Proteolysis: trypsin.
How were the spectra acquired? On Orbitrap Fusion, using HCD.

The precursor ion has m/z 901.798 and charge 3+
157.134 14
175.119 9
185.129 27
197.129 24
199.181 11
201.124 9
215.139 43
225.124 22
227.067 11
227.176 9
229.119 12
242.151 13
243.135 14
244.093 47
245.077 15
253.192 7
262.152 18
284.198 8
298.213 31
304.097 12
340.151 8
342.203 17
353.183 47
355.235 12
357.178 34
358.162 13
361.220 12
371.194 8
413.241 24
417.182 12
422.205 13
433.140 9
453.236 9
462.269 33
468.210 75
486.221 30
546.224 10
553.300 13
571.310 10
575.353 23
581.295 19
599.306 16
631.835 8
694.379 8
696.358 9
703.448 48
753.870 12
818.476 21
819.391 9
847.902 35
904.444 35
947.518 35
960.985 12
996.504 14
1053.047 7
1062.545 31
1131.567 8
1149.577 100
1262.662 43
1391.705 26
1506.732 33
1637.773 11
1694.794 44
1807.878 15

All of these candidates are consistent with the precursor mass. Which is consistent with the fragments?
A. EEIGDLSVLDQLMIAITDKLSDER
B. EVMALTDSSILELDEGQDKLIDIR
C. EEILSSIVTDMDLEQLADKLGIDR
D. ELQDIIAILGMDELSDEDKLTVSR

ELQDIIAILGMDELSDEDKLTVSR, labeled D.

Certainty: 99%
Annotated peaks:
- y10, 1149.577
- b4-H2O, 468.210
- y6, 703.448
- int(QD), 244.093
- b3-H2O, 353.183
- y15, 1694.794
- a2, 215.139
- y11, 1262.662
- y16++, 904.444
- y8, 947.518
- y15++, 847.902
- int(LQD), 357.178
- y4, 462.269
- y13, 1506.732
- y9, 1062.545
- int(IIA), 298.213
- b4, 486.221
- int(IA), 185.129
- y12, 1391.705
- int(DIIA), 413.241
- y5, 575.353
- b2-H2O, 225.124
- y7, 818.476
- b5-H2O, 581.295
- y2, 262.152
- int(DII), 342.203
- b5, 599.306
- y16, 1807.878
- int(DE), 245.077
- y18++, 996.504
- b2, 243.135
- int(IA-CO), 157.134
- int(LQ), 242.151
- int(DEL), 358.162
- int(AILG), 355.235
- y17++, 960.985
- int(GMD), 304.097
- int(LGMD), 417.182
- int(DI), 229.119
- y3, 361.220
- y13++, 753.870
- int(DE-H2O), 227.067
- y14, 1637.773
- int(II-CO), 199.181
- a5, 571.310
- y12++, 696.358
- y14++, 819.391
- int(II), 227.176
- int(GMDE), 433.140
- y1, 175.119
- int(LS), 201.124
- int(DEL-H2O), 340.151
- y10-H2O, 1131.567
- y11++, 631.835
- b3, 371.194
- b6-H2O, 694.379
- int(ILG), 284.198
- y19++, 1053.047